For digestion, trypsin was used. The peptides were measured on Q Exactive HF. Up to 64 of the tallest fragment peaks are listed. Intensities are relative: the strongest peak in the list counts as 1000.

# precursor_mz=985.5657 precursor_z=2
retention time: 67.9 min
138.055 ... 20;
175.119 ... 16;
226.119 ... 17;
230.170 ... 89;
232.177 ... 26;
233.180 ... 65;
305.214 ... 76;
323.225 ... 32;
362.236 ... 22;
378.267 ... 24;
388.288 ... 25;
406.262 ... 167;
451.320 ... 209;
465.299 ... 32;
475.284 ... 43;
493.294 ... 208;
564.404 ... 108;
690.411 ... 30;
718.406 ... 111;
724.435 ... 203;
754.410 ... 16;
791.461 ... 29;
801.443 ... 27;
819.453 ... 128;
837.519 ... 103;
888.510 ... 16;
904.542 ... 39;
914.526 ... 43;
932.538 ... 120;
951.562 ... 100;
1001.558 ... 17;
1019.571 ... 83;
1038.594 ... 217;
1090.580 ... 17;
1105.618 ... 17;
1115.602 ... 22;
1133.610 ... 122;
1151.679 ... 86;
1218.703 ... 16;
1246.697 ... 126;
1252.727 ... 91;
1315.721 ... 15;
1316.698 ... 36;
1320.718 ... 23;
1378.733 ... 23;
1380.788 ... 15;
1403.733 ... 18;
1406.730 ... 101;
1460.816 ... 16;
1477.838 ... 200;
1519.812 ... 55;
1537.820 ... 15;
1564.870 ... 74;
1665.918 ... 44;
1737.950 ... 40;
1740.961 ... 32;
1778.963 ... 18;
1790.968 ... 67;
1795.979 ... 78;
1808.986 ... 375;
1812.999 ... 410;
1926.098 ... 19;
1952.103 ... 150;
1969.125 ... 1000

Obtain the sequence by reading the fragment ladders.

The precursor is at m/z 985.5657, its charge is 2+, and its neutral mass is 1969.117 Da.

Start at 19.018 (water plus a proton) and follow the y series from the C-terminus:
y1 451.320: +432.302 = K(+304.21)
y2 564.404: +113.084 = L/I
y3 724.435: +160.031 = C(+57.02)
y4 837.519: +113.084 = L/I
y5 951.562: +114.043 = N
y6 1038.594: +87.032 = S
y7 1151.679: +113.085 = L/I
y8 1252.727: +101.048 = T
y9 1380.788: +128.061 = Q
y10 1477.838: +97.050 = P
y11 1564.870: +87.032 = S
What is left from the last y ion to MH+: 405.25 = T with the terminal +304.21

Take a proton (1.007) as the start and read the b series from the N-terminus:
b1 406.262: +405.255 = T with the terminal +304.21
b2 493.294: +87.032 = S
b4 718.406: +225.112 = tentatively P + Q, order unknown
b5 819.453: +101.047 = T
b6 932.538: +113.085 = L/I
b7 1019.571: +87.033 = S
b8 1133.610: +114.039 = N
b9 1246.697: +113.087 = L/I
b10 1406.730: +160.033 = C(+57.02)
b11 1519.812: +113.082 = L/I
Gap between the last b ion and the whole peptide (MH+, less water): 432.30 = K(+304.21)

Answer: the peptide is [TMTpro]-TSPQTLSNLC[Carbamidomethyl]LK[TMTpro], with calculated mass 1969.116 Da. These steps cannot tell L from I.

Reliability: 99%
Peak assignments:
1038.594 y6
451.320 y1
493.294 b2
724.435 y3
1477.838 y10
406.262 b1
819.453 b5
1246.697 b9
1133.610 b8
932.538 b6
718.406 b4
564.404 y2
837.519 y4
1406.730 b10
951.562 y5
1252.727 y8
1151.679 y7
1019.571 b7
305.214 whole tag
1564.870 y11
1519.812 b11
914.526 b6-H2O
475.284 b2-H2O
904.542 a6
465.299 a2
690.411 a4
791.461 a5
801.443 b5-H2O
378.267 a1
1378.733 a10
1115.602 b8-H2O
226.119 PQ internal
1001.558 b7-H2O
1105.618 a8
1218.703 a9
1460.816 y10-NH3
1380.788 y9